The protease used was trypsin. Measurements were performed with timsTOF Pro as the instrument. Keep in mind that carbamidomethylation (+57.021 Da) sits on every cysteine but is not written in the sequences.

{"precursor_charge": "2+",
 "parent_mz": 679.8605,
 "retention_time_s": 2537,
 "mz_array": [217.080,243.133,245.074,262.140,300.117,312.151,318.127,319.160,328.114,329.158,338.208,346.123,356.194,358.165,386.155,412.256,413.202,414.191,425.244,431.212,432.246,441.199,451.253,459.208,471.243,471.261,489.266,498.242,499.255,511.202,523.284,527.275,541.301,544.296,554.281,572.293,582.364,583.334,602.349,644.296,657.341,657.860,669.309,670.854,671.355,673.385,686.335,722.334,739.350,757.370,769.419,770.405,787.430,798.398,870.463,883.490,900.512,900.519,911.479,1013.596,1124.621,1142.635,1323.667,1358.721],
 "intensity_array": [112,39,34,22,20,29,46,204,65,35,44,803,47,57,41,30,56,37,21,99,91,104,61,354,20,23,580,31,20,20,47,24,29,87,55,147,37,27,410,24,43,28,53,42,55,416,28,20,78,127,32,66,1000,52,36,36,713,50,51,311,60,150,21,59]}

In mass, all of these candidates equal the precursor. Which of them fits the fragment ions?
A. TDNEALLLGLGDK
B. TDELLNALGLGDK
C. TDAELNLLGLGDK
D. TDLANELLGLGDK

Option B: TDELLNALGLGDK. b and y ion matches: 10 for A, 17 for B, 10 for C and 10 for D.

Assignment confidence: 99%
Peaks accounted for: 217.080 = b2; 243.133 = int(EL); 245.074 = int(DE); 262.140 = y2; 318.127 = a3; 319.160 = y3; 328.114 = b3-H2O; 346.123 = b3; 356.194 = int(NALG); 412.256 = int(LLNA); 431.212 = a4; 432.246 = y4; 441.199 = b4-H2O; 459.208 = b4; 471.243 = int(DELL); 471.261 = y5-H2O; 489.266 = y5; 544.296 = a5; 554.281 = b5-H2O; 572.293 = b5; 602.349 = y6; 669.309 = b6-NH3; 670.854 = prec-H2O++; 671.355 = prec-NH3++; 673.385 = y7; 686.335 = b6; 757.370 = b7; 769.419 = y8-H2O; 770.405 = y8-NH3; 787.430 = y8; 870.463 = b8; 883.490 = y9-NH3; 900.512 = y9; 1013.596 = y10; 1124.621 = y11-H2O; 1142.635 = y11; 1358.721 = prec